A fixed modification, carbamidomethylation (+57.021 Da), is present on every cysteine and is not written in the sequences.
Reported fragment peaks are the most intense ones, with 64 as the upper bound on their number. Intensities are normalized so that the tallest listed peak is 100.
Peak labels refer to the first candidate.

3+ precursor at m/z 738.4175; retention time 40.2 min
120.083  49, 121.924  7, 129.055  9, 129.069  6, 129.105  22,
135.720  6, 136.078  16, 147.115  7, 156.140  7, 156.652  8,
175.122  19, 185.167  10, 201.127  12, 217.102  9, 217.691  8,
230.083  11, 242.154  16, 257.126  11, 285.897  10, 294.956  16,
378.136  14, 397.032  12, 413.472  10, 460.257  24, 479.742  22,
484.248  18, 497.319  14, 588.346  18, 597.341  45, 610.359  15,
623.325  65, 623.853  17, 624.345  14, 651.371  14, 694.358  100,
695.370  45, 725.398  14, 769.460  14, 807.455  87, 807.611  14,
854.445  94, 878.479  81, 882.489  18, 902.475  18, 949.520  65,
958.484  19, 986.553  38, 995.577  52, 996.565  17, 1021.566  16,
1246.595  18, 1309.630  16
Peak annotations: [(136.078, "imm. Y"), (175.122, "y1"), (460.257, "y4"), (623.325, "y5"), (694.358, "y6"), (807.455, "y7"), (878.479, "y8"), (949.520, "y9"), (986.553, "y19^2")]
Candidates, best first:
1) LKVLPIIN(deam)EATAAAIAYGLDR [65%]
2) LKVLPIINEATAAAIAYGLDR as its M+1 isotope [25%]
Organism: Homo sapiens
Measured neutral mass: 2212.231 Da

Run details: Taxonomy: Homo sapiens. Precursors were fragmented using HCD.